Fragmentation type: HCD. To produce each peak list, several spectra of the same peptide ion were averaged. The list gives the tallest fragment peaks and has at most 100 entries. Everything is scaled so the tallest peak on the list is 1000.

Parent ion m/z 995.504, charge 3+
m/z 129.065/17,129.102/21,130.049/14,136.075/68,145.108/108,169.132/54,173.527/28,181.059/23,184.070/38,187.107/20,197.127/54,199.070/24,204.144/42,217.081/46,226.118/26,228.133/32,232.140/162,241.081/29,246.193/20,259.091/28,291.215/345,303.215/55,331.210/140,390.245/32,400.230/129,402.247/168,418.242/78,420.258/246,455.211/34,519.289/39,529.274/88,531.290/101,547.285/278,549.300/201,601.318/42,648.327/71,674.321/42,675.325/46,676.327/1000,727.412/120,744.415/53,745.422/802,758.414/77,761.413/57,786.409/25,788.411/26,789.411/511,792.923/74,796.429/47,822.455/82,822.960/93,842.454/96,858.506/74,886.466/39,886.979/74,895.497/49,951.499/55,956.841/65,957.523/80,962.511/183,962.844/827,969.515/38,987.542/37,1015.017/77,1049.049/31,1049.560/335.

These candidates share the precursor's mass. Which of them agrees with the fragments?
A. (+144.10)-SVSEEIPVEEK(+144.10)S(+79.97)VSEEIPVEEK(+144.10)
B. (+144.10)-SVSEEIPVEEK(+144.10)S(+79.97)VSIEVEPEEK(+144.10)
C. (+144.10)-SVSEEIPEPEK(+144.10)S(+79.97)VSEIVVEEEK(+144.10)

Choice A, (+144.10)-SVSEEIPVEEK(+144.10)S(+79.97)VSEEIPVEEK(+144.10). The number of matched b and y ions is 14 for A, 11 for B and 10 for C.

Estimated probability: 95%
Peak annotations: tag ion 145.108 | internal PV-CO 169.132 | internal VS 187.107 | internal PV 197.127 | internal SE-H2O 199.070 | a1 204.144 | internal SE 217.081 | b1 232.140 | internal EE-H2O 241.081 | internal EE 259.091 | y1 291.215 | a2 303.215 | b2 331.210 | a3 390.245 | b3-H2O 400.230 | y2-H2O 402.247 | b3 418.242 | y2 420.258 | internal PVEE 455.211 | a4 519.289 | b4-H2O 529.274 | y3-H2O 531.290 | b4 547.285 | y3 549.300 | a5 648.327 | b5 676.327 | y5-H2O 727.412 | y5 745.422 | b11++ 758.414 | a6 761.413 | b6 789.411 | b12-H3PO4++ 792.923 | y12-H3PO4++ 822.455 | y12-H3PO4++ iso1 822.960 | b13-H3PO4++ 842.454 | y6 858.506 | b7 886.466 | y13-H3PO4++ 886.979 | y14-H3PO4++ 951.499 | prec-H3PO4+++ 962.844 | y7 987.542 | b16-H3PO4++ 1015.017 | y16-H3PO4++ 1049.560